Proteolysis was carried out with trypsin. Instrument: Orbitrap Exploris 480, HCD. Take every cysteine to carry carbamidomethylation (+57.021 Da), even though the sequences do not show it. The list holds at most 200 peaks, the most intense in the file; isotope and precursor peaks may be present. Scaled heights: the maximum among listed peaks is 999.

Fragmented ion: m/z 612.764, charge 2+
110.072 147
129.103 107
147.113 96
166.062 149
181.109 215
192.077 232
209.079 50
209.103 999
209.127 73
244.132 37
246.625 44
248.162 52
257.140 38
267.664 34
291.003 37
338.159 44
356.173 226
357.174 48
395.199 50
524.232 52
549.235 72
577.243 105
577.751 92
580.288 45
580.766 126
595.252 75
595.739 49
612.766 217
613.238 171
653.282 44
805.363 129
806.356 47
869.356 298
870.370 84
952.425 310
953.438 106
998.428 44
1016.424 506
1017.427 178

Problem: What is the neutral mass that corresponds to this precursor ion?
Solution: Take the m/z, subtract 1.00728, multiply what remains by 2, and you get 1223.513 Da.

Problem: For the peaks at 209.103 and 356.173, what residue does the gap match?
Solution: Observed 147.070, residue mass 147.068, matched to phenylalanine (F).

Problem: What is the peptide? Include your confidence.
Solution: AHFSEEEM[+15.9949]TK, 99%

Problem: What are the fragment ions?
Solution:
ion	m/z
y1	147.113
y2	248.162
y3	395.199
y4	524.232
y5	653.282
y7	869.356
y8	1016.424
y9++	577.243
b2	209.103
b3	356.173
y1-H2O	129.103
y7-CH4SO	805.363
y8-CH4SO	952.425
y8-H2O	998.428
b3-H2O	338.159
a2	181.109
p-CH4SO++	580.766
p++	612.766
Imm-H	110.072
b3 M+1	357.174
y8 M+1	1017.427

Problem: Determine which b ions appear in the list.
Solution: b2 and b3.